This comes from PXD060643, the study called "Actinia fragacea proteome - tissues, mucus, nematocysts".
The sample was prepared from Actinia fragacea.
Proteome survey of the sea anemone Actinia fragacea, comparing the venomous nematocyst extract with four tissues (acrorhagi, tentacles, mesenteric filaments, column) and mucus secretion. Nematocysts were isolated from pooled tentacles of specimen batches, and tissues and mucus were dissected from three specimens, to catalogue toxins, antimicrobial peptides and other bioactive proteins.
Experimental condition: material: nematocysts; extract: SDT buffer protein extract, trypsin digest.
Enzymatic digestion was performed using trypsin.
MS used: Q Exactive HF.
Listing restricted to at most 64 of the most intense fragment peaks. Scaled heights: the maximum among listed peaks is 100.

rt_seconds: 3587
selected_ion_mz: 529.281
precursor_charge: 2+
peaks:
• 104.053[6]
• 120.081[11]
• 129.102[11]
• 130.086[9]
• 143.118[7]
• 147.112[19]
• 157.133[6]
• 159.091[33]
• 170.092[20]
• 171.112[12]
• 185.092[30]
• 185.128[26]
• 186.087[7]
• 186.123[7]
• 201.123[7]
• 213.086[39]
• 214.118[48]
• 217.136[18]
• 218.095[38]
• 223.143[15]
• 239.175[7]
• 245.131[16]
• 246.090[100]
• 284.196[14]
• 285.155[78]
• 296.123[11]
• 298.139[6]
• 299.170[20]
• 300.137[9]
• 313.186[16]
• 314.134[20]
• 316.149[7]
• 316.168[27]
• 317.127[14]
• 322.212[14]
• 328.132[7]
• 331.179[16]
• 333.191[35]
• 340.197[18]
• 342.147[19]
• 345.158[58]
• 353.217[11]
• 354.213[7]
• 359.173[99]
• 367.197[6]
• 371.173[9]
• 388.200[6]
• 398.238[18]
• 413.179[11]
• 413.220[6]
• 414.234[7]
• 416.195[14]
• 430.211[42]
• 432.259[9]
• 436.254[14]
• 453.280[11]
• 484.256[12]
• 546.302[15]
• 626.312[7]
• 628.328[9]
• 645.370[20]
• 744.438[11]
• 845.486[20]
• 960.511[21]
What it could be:
1. PDTVVNVWK 90%
Chemical formula: C49H76N12O14
Calculated monoisotopic mass: 1056.5604 Da
Share of listed intensity explained: 29%
Backbone bonds with an ion: 8 of 8
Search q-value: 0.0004
From protein: Beta-hexosaminidase (LOC116287940, A0A6P8HD84)
Location: 404-412
Residues whose order the peaks leave open: none
Identified fragments: b2 (213.09); y2 (333.19); immonium W (159.09); a2 (185.09); y2-NH3 (316.17); y8 (960.51); y7 (845.49); y5 (645.37); b3 (314.13); y1 (147.11); internal VVN (313.19); y4 (546.30); y1-H2O (129.10); y6 (744.44); b3-H2O (296.12); y1-NH3 (130.09); y3 (432.26); internal TVVN (414.23); b6 (626.31); internal DTV (316.15); internal DTV-H2O (298.14)